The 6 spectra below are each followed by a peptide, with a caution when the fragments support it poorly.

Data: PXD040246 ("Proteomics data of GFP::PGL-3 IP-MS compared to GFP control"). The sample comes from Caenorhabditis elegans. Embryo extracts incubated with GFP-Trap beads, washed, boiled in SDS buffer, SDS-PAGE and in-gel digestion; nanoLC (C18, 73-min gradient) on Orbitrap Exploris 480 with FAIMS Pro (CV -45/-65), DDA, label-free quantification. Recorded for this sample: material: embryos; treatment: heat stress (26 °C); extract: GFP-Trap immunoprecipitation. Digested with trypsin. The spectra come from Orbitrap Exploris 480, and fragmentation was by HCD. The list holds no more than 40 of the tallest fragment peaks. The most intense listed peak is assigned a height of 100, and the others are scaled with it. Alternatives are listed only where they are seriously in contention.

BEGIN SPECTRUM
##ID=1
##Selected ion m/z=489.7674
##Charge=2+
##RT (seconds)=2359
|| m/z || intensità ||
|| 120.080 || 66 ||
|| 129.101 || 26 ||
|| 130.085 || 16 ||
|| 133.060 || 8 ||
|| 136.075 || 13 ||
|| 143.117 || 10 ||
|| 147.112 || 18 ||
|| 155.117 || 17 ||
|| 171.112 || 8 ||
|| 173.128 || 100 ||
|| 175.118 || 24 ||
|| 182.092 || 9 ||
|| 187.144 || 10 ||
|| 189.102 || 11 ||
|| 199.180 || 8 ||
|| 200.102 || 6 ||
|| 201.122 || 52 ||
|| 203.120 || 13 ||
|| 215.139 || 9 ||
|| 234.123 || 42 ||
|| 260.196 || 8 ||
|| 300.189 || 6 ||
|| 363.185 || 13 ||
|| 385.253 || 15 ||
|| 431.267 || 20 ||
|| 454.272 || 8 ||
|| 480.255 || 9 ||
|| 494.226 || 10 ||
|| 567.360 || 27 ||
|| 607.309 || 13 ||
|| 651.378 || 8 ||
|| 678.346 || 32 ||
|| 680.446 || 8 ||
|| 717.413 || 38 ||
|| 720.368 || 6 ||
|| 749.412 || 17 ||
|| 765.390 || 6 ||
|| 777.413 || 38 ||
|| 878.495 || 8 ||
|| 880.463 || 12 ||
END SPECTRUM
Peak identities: 147.112: y1 +K, 363.185: y3 +SE, 494.226: y4 +M, 607.309: y5 +L, 678.346: y6 +A, 777.413: y7 +V, 201.122: b2 +SL, 300.189: b3 +V, 129.101: y1-H2O, 130.085: y1-NH3, 173.128: a2
ID: SLVALMSEK with an M+1 precursor, 0.90
Chemical formula: C42H76N10O14S | Calculated monoisotopic mass: 976.5263 Da | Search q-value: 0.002

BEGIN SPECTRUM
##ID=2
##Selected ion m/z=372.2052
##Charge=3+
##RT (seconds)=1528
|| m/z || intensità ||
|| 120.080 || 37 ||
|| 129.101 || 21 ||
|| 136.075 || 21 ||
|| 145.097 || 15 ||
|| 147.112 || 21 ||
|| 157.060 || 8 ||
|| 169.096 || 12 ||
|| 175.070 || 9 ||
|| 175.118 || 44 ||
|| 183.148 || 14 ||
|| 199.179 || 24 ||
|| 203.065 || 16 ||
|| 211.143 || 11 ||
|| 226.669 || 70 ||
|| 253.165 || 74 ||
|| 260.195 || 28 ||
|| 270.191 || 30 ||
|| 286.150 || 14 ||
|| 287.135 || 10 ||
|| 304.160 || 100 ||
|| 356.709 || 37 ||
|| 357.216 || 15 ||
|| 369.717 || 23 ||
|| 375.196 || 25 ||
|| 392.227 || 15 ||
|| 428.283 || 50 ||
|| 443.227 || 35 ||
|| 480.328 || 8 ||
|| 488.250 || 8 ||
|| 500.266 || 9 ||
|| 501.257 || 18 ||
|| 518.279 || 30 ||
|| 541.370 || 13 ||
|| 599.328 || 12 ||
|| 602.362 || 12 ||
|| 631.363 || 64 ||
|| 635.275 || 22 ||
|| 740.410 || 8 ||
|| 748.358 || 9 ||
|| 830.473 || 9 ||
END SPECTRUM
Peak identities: 175.118: y1 +R, 304.160: y2 +E, 375.196: y3 +A, 635.275: y5 +D[Dehydrated]Y, 748.358: y6 +L, 501.257: y8++ +RP, 270.191: b2 +LR, 480.328: b4 +PL, 740.410: b6 +D[Dehydrated]Y, 286.150: y2-H2O, 287.135: y2-NH3, 253.165: b2-NH3, 136.075: imm. Y
ID: LRPLD[Dehydrated]YAER, 0.90
Chemical formula: C50H79N15O14 | Calculated monoisotopic mass: 1113.5931 Da | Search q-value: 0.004

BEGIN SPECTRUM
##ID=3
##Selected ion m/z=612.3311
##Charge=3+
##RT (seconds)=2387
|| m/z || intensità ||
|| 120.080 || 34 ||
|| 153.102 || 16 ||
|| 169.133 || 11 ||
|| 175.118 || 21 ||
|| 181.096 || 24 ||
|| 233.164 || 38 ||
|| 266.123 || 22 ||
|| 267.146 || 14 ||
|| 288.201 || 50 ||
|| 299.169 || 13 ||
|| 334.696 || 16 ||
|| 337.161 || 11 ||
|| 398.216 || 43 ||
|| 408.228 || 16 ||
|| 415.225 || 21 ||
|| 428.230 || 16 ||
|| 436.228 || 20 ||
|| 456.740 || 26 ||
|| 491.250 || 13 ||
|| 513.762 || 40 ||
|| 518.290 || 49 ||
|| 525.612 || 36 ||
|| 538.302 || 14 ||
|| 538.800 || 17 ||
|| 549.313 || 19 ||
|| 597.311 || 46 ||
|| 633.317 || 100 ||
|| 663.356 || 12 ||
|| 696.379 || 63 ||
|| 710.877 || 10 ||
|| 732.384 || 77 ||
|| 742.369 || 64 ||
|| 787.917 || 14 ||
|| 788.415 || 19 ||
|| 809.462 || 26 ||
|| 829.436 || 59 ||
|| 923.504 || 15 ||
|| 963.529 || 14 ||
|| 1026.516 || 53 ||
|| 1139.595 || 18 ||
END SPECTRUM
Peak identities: 175.118: y1 +R, 288.201: y2 +I, 518.290: y4 +TE, 633.317: y5 +D, 732.384: y6 +V, 829.436: y7 +P, 415.225: y7++, 456.740: y8++ +T[Dehydrated], 1026.516: y9 +N, 513.762: y9++, 1139.595: y10 +L, 787.917: y14++, 525.612: y14+++, 398.216: b3 +FLH, 597.311: b5 +QA, 696.379: b6 +V, 809.462: b7 +L, 923.504: b8 +N, 710.877: y13-NH3++, 233.164: a2, 153.102: internal-T[Dehydrated]P-CO, 181.096: internal-T[Dehydrated]P, 266.123: internal-HQ, 299.169: internal-QAV, 337.161: internal-HQA, 436.228: internal-HQAV, 120.080: imm. F, 788.415: y14++ M+1
ID: FLHQAVLNT[Dehydrated]PVDTEIR, 0.90
Chemical formula: C83H131N23O24 | Calculated monoisotopic mass: 1833.9737 Da | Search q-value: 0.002

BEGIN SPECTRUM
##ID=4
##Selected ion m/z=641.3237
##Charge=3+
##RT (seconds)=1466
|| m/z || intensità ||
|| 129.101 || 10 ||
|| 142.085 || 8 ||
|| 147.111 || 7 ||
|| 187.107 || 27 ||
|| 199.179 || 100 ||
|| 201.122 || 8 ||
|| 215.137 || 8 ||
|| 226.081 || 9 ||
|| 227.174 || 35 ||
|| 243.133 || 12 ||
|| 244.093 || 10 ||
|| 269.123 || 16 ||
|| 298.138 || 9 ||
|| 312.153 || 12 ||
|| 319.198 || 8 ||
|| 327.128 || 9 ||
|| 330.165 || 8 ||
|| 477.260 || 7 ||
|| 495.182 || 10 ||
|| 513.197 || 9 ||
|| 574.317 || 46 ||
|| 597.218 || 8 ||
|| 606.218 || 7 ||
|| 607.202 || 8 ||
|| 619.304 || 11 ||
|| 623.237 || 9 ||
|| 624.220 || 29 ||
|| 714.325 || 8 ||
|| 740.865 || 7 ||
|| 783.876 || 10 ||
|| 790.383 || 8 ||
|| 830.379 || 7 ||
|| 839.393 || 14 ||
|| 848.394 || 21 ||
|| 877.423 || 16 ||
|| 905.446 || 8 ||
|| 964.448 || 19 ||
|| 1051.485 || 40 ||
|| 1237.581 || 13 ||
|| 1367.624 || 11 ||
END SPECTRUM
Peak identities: 147.111: y1 +K, 319.198: y3 +TA, 477.260: y5 +SA, 574.317: y6 +P, 790.383: y8 +SE, 877.423: y9 +S, 964.448: y10 +S, 1051.485: y11 +S, 1237.581: y12 +K[Carboxymethyl], 619.304: y12++, 783.876: y15++ +SLE, 848.394: y16++ +E, 227.174: b2 +II, 129.101: y1-H2O, 201.122: y2-NH3, 187.107: y4-NH3++, 839.393: y16-H2O++, 199.179: a2, 215.137: internal-IE-CO, 243.133: internal-IE, 312.153: internal-IES-H2O, 330.165: internal-IES
ID: IIESLEK[Carboxymethyl]SSSSEPSATAK, 0.75; alternatively something else, 0.25

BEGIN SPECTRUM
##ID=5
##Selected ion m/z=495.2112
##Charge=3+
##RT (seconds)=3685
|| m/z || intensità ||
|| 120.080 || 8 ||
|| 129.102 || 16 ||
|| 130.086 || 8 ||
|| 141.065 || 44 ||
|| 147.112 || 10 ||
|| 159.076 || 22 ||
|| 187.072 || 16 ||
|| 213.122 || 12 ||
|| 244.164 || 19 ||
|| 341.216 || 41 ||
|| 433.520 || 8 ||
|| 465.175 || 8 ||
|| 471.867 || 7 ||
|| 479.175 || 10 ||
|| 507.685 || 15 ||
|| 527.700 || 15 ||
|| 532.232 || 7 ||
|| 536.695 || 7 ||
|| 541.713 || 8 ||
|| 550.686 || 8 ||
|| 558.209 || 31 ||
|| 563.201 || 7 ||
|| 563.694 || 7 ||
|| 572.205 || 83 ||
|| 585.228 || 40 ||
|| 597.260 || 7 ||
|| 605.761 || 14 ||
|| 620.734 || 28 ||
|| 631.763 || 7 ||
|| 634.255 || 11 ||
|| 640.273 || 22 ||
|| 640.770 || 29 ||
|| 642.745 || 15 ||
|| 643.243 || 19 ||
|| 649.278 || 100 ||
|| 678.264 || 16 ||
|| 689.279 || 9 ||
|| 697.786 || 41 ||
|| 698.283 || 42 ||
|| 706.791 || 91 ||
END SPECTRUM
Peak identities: 147.112: y1 +K, 244.164: y2 +P, 341.216: y3 +P, 532.232: y8++, 605.761: y9++ +F, 649.278: y10++ +S, 706.791: y11++ +D, 187.072: b2 +AD, 129.102: y1-H2O, 130.086: y1-NH3, 640.273: y10-H2O++, 640.770: y10-NH3++, 697.786: y11-H2O++, 698.283: y11-NH3++, 159.076: a2, 120.080: imm. F
ID: ADSFFNFFEPPK and a calcium ion in place of two protons (+37.947 Da), position not fixed by the fragments, 0.90

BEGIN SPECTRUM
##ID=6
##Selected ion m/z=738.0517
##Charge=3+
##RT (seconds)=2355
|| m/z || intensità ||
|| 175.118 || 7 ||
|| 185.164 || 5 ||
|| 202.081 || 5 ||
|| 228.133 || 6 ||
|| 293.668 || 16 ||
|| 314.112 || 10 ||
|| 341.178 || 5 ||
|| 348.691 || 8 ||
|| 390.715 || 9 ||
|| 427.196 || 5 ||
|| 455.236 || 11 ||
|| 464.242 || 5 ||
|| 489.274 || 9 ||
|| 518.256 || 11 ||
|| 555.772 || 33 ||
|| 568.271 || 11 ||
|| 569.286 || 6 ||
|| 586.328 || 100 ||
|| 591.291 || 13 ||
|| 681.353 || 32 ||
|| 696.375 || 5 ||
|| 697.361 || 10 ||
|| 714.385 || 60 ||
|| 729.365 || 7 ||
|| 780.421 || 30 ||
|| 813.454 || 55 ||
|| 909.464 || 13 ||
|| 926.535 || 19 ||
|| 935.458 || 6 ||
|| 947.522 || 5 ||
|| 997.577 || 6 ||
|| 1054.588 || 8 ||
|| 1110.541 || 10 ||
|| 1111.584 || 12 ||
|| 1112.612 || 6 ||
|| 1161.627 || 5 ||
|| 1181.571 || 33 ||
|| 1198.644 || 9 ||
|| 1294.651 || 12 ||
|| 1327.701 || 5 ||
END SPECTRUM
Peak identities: 175.118: y1 +R, 780.421: y7, 390.715: y7++, 909.464: y8 +E, 455.236: y8++, 1110.541: y10 +NS, 555.772: y10++, 1294.651: y12 +AL
ID: FNAVC[Carbamidomethyl]KVPALNSEAYRSGAR with an M+2 precursor, 0.45; alternatively something else, 0.55